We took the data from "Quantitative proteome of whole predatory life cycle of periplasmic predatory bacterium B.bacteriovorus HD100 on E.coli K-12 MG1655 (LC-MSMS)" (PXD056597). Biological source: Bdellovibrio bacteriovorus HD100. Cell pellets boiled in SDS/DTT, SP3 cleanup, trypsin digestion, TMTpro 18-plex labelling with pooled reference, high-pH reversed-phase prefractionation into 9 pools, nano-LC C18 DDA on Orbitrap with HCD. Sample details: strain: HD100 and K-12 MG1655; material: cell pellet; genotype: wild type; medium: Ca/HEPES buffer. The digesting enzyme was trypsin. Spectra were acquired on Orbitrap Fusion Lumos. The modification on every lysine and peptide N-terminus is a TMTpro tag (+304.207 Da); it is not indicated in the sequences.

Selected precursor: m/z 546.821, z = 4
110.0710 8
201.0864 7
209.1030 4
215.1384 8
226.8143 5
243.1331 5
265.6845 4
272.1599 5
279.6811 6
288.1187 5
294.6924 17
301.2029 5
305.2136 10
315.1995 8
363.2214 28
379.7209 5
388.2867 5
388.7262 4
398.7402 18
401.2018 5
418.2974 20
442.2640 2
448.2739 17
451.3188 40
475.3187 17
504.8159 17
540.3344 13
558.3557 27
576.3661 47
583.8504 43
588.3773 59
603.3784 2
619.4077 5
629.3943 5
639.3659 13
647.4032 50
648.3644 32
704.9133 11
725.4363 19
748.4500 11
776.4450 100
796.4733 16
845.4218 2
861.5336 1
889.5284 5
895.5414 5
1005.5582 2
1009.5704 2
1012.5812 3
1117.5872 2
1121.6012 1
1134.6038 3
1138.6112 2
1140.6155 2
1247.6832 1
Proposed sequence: LGTAEIESALVAHHK
Conf.: confident
Formula: C85[13C]14H164N22[15N]4O28; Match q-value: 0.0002; Measured neutral mass: 2183.255 Da; Order not fixed by the main ion series: none
Fragment assignments:
110.0710 8 H immonium
201.0864 7 internal AE
209.1030 4 internal AH
215.1384 8 internal EI-CO
226.8143 5 unknown
243.1331 5 internal EI
265.6845 4 unknown
272.1599 5 internal SAL
279.6811 6 unknown
288.1187 5 internal ESA
294.6924 17 y2++
301.2029 5 unknown
305.2136 10 whole tag
315.1995 8 unknown
363.2214 28 y3++
379.7209 5 unknown
388.2867 5 unknown
388.7262 4 unknown
398.7402 18 y4++
401.2018 5 internal IESA
418.2974 20 b1+
442.2640 2 unknown
448.2739 17 y5++
451.3188 40 y1+
475.3187 17 b2+
504.8159 17 y6++
540.3344 13 y7++
558.3557 27 b3-H2O+
576.3661 47 b3+
583.8504 43 y8++
588.3773 59 y2+
603.3784 2 unknown
619.4077 5 a4+
629.3943 5 b4-H2O+
639.3659 13 y9-H2O++
647.4032 50 b4+
648.3644 32 unknown
704.9133 11 y10++
725.4363 19 y3+
748.4500 11 a5+
776.4450 100 b5+
796.4733 16 y4+
845.4218 2 unknown
861.5336 1 a6+
889.5284 5 b6+
895.5414 5 y5+
1005.5582 2 unknown
1009.5704 2 unknown
1012.5812 3 unknown
1117.5872 2 unknown
1121.6012 1 unknown
1134.6038 3 unknown
1138.6112 2 unknown
1140.6155 2 unknown
1247.6832 1 unknown